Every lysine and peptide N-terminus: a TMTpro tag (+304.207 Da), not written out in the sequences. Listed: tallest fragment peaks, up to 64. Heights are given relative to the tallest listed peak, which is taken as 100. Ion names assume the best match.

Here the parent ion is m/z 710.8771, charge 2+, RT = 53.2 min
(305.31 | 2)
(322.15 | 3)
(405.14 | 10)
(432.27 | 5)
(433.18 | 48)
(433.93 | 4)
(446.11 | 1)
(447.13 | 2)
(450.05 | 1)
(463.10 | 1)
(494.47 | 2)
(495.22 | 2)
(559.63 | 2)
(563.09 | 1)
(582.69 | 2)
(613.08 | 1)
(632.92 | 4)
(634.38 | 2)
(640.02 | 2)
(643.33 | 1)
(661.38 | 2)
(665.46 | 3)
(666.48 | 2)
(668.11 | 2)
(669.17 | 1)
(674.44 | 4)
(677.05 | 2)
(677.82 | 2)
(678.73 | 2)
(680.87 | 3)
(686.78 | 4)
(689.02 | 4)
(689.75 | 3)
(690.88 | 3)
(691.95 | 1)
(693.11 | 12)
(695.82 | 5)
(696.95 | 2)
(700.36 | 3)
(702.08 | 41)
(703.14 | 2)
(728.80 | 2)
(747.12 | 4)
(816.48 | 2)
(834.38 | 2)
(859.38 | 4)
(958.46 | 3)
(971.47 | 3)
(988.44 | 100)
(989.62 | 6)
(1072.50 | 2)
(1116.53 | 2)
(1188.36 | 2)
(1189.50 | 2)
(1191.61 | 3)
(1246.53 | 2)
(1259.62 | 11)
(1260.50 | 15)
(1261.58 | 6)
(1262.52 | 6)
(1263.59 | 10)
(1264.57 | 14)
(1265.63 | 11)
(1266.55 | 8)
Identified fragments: 834.38 [y8]; 988.44 [y10]; 433.18 [b1]; 674.44 [b4]; 859.38 [b6]; 958.46 [b7]; 1072.50 [b8]; 1246.53 [b10]; 971.47 [y10-NH3]; 405.14 [a1]; 702.08 [p-H2O^2+]; 989.62 [y10 M+1]
Peptide: QPGSGQVNSSR
Match probability: 99%
Modified residues: only the fixed ones
Calculated monoisotopic mass: 1419.7391 Da
Error: +0.4 ppm
Intensity explained: 54%
Bonds covered: 7 of 10
Taxon: Mus musculus
Residues whose order the peaks leave open: P2-G3, G5-Q6

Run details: The sample comes from Mus musculus. Cell lysates immunoprecipitated with anti-RNAPII (8WG16) or IgG, on-bead trypsin/LysC digestion, TMTpro labelling, pooled, high-pH reversed-phase fractionation into 4 fractions plus unfractionated; nanoAcquity LC on Orbitrap Fusion Lumos. Sample conditions: strain: E14 embryonic stem cells, DPY30-mAID; material: cells; extract: immunoprecipitate; mixed conditions: vehicle (DMSO) 0 h and auxin 8 h; anti-RNA polymerase II and IgG control pull-downs. Proteins were cut into peptides with trypsin. Setup: Orbitrap Fusion Lumos, CID. Fragments were measured at unit resolution, so match them within 0.5 m/z.